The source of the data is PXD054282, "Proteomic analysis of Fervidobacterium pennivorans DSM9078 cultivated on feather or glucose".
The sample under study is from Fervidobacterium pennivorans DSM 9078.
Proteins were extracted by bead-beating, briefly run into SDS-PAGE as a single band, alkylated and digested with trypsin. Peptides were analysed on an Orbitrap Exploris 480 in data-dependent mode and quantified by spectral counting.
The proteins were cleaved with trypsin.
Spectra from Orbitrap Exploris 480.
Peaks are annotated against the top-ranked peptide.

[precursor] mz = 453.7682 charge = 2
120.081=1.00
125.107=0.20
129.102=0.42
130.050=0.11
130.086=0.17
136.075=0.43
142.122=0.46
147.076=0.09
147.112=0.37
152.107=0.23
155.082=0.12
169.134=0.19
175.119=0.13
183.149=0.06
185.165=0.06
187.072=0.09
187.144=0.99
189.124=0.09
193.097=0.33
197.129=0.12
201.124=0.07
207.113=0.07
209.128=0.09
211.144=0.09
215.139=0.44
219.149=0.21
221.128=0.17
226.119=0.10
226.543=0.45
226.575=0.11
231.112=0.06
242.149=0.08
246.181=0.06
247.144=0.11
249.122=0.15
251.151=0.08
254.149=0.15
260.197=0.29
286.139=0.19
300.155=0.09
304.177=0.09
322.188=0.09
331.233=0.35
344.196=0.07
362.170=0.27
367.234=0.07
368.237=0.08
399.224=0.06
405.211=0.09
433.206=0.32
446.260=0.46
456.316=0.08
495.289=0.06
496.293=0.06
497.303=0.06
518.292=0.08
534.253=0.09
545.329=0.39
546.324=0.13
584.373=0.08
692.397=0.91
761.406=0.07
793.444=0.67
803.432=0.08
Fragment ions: {"147.112": "y1", "260.197": "y2", "331.233": "y3", "446.260": "y4", "545.329": "y5", "692.397": "y6", "793.444": "y7", "215.139": "b2", "129.102": "y1-H2O", "130.086": "y1-NH3", "197.129": "b2-H2O", "344.196": "b3-H2O", "187.144": "a2", "187.072": "DA internal", "219.149": "FV-CO internal", "221.128": "TF-CO internal", "231.112": "TF-H2O internal", "247.144": "FV internal", "249.122": "TF internal", "286.139": "VDA internal", "300.155": "DAL internal", "362.170": "FVD internal", "399.224": "VDAL internal", "433.206": "FVDA internal", "120.081": "imm. F"}
Candidate: LTFVDALK
Certainty: confident
PTMs: none | Molecular formula: C43H71N9O12 | Calculated monoisotopic mass: 905.5222 Da | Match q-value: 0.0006 | Protein: Glutamine synthetase, type I (Ferpe_1870, H9UEH6) | Protein positions: 215-222 | Organism: Fervidobacterium pennivorans | Neutral mass: 905.522 Da